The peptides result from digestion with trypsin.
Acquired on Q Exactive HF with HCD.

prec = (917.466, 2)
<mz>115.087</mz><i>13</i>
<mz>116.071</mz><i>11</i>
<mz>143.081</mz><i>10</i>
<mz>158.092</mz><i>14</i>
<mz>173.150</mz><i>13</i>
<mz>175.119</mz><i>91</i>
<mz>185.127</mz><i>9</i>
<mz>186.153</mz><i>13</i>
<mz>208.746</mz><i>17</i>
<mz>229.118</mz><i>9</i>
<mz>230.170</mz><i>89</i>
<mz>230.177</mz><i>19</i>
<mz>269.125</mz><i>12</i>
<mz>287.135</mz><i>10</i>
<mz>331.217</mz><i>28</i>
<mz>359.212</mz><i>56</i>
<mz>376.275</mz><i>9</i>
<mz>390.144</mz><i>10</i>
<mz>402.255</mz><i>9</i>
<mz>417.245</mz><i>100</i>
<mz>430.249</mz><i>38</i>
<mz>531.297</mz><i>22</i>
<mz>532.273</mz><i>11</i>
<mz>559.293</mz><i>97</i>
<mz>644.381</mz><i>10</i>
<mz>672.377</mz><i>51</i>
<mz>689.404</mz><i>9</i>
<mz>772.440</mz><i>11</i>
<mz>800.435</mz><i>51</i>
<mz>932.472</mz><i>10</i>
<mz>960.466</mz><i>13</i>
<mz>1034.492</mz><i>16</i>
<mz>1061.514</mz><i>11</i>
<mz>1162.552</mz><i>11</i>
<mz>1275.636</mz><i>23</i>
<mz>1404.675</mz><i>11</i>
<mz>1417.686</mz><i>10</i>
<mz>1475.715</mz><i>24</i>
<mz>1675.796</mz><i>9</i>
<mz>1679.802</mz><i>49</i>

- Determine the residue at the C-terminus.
  Arginine (R).

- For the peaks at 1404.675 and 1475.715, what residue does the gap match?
  Gap 71.040: alanine (A), residue mass 71.037.

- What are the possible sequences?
  (tmt)-EAELQC(cam)TQLDLER, almost certain, 99%

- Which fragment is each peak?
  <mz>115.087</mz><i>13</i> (n/a)
<mz>116.071</mz><i>11</i> (n/a)
<mz>143.081</mz><i>10</i> (n/a)
<mz>158.092</mz><i>14</i> (y1-NH3+)
<mz>173.150</mz><i>13</i> (n/a)
<mz>175.119</mz><i>91</i> (y1+)
<mz>185.127</mz><i>9</i> (n/a)
<mz>186.153</mz><i>13</i> (n/a)
<mz>208.746</mz><i>17</i> (n/a)
<mz>229.118</mz><i>9</i> (int(LD))
<mz>230.170</mz><i>89</i> (tag ion)
<mz>230.177</mz><i>19</i> (n/a)
<mz>269.125</mz><i>12</i> (n/a)
<mz>287.135</mz><i>10</i> (y2-NH3+)
<mz>331.217</mz><i>28</i> (a1+)
<mz>359.212</mz><i>56</i> (b1+)
<mz>376.275</mz><i>9</i> (n/a)
<mz>390.144</mz><i>10</i> (int(QC(cam)T))
<mz>402.255</mz><i>9</i> (a2+)
<mz>417.245</mz><i>100</i> (y3+)
<mz>430.249</mz><i>38</i> (b2+)
<mz>531.297</mz><i>22</i> (a3+)
<mz>532.273</mz><i>11</i> (y4+)
<mz>559.293</mz><i>97</i> (b3+)
<mz>644.381</mz><i>10</i> (a4+)
<mz>672.377</mz><i>51</i> (b4+)
<mz>689.404</mz><i>9</i> (n/a)
<mz>772.440</mz><i>11</i> (a5+)
<mz>800.435</mz><i>51</i> (b5+)
<mz>932.472</mz><i>10</i> (a6+)
<mz>960.466</mz><i>13</i> (b6+)
<mz>1034.492</mz><i>16</i> (y8+)
<mz>1061.514</mz><i>11</i> (b7+)
<mz>1162.552</mz><i>11</i> (y9+)
<mz>1275.636</mz><i>23</i> (y10+)
<mz>1404.675</mz><i>11</i> (y11+)
<mz>1417.686</mz><i>10</i> (b10+)
<mz>1475.715</mz><i>24</i> (y12+)
<mz>1675.796</mz><i>9</i> (n/a)
<mz>1679.802</mz><i>49</i> (n/a)